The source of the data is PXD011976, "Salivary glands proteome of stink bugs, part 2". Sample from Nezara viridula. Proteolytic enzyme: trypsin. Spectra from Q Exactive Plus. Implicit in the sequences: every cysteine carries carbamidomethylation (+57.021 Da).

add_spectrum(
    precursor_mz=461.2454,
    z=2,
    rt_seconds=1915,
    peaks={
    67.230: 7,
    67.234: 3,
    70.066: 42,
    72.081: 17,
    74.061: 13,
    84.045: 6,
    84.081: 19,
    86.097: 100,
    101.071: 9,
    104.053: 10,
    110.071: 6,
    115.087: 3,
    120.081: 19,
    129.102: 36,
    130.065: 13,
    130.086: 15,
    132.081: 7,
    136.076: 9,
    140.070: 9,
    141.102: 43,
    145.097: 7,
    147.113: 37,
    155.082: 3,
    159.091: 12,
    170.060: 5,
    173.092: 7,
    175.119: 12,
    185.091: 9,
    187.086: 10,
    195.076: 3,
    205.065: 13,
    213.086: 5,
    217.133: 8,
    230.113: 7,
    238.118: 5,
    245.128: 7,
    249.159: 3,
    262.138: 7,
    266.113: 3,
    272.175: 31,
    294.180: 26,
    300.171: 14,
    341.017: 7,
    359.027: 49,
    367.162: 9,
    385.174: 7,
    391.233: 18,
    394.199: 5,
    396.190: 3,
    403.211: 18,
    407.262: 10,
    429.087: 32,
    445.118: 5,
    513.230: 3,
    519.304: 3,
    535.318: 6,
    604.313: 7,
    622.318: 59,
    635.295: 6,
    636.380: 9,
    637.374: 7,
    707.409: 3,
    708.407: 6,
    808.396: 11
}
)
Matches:
1. LWSGSPFK (prob. 98%)
Mods: none
Monoisotopic mass: 920.4756 Da
Intensity explained: 52%
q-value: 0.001
Species: Nezara viridula
Precursor neutral mass: 920.476 Da
Residues the ladder does not order: S3-S5
Peak annotations: y1 at 147.113, y2 at 294.180, y3 at 391.233, y6 at 622.318, y7 at 808.396, b2 at 300.171, y1-18 at 129.102, y1-17 at 130.086, y6-18 at 604.313, y7-17^2 at 396.190, a2 at 272.175, int. SP at 185.091, int. PF-28 at 217.133, int. PF at 245.128, P immonium at 70.066, K-17 immonium at 84.081, L/I immonium at 86.097, F immonium at 120.081, W immonium at 159.091